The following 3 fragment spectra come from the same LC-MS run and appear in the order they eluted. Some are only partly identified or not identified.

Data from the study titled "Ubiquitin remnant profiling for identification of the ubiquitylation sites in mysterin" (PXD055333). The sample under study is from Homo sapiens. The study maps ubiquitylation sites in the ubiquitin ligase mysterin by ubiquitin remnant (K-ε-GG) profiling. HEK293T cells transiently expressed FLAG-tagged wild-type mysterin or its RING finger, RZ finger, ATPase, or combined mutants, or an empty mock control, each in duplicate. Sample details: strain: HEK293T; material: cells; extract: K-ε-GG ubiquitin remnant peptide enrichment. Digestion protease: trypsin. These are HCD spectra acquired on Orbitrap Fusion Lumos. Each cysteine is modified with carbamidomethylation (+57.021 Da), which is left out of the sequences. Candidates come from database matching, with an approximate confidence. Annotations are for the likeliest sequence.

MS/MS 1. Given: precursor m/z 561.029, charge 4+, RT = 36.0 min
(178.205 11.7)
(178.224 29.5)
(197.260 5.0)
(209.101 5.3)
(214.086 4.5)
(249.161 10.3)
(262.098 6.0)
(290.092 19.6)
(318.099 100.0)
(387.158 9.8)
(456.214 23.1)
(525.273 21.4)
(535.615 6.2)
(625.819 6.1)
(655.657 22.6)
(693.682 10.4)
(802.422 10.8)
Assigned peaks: 625.819 y9++ | 802.422 y12++ +PQK | 655.657 y15+++ +CNS | 249.161 a2
First choice: YLCNSPQKPNDRDHK[GG]VR, probability 55%; YLCNSPQK[GG]PNDRDHKVR, probability 5%; other, probability 40%
Same sequence; the site is what is uncertain.

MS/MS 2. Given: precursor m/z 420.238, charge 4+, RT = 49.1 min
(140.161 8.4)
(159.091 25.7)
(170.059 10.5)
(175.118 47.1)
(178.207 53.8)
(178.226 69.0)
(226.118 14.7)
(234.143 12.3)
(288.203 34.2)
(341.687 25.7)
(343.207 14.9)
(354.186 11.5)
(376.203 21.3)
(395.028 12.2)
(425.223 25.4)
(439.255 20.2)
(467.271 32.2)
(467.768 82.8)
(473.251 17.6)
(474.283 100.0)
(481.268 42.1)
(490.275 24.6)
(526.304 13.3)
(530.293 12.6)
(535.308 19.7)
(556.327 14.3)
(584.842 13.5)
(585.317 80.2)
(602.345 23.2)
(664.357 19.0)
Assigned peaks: 175.118 y1 +R | 288.203 y2 +I | 474.283 y3 +W | 602.345 y4 +Q | 490.275 b7++ | 585.317 y4-NH3 | 341.687 y5-NH3++ | 376.203 b5-H2O++ | 425.223 b6-NH3++ | 481.268 b7-H2O++ | 530.293 b8-NH3++ | 343.207 a2 | 226.118 internal-PQ | 159.091 Imm-W
First choice: QK[GG]QNRPIPQWIR, probability 85%; other, probability 15%
Chemical formula: C74H120N26O19 | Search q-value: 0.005

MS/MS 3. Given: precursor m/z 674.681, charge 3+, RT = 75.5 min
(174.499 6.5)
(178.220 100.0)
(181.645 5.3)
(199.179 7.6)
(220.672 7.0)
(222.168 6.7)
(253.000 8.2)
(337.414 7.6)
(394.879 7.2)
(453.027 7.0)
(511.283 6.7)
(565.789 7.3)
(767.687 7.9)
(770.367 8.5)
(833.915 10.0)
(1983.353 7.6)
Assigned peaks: 770.367 y6 | 833.915 y14++
First choice: K[GG]LPLGFTFSFPCHQTK, probability 60%; other, probability 40%